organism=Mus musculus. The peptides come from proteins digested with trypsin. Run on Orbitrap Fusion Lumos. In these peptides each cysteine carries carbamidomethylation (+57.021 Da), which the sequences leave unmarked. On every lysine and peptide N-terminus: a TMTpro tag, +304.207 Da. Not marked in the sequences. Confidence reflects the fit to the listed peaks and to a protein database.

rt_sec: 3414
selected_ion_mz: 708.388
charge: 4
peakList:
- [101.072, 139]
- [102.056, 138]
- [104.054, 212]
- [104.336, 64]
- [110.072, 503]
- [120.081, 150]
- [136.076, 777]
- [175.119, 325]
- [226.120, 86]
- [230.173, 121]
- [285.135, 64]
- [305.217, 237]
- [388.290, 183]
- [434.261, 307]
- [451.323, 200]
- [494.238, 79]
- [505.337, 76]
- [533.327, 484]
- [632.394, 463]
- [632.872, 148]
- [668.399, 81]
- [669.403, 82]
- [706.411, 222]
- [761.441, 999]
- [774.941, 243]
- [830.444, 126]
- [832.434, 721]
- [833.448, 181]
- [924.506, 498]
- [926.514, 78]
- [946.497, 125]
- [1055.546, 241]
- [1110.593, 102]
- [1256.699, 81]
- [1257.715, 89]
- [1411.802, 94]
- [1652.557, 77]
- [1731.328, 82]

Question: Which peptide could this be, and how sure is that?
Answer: EVVEYMVQHFKPQIFGDR 0.99

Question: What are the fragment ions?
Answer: 101.072 = Q immonium, 102.056 = E immonium, 104.054 = M immonium, 110.072 = H immonium, 120.081 = F immonium, 136.076 = Y immonium, 175.119 = y1, 226.120 = int(PQ), 285.135 = int(HF), 305.217 = cleaved tag, 434.261 = b1, 494.238 = y4, 505.337 = a2, 533.327 = b2, 632.394 = b3, 632.872 = y8²⁺, 706.411 = y9²⁺, 761.441 = b4, 774.941 = y10²⁺, 830.444 = y11-NH3²⁺, 832.434 = y7, 924.506 = b5, 1055.546 = b6, 1411.802 = y9

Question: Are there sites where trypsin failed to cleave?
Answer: No missed cleavages.

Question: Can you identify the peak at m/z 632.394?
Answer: m/z 632.394 = b3; the first 3 residues (EVV), charge 1+.

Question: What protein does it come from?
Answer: Protein argonaute-1 (Ago1, Q8CJG1), residues 71 to 88.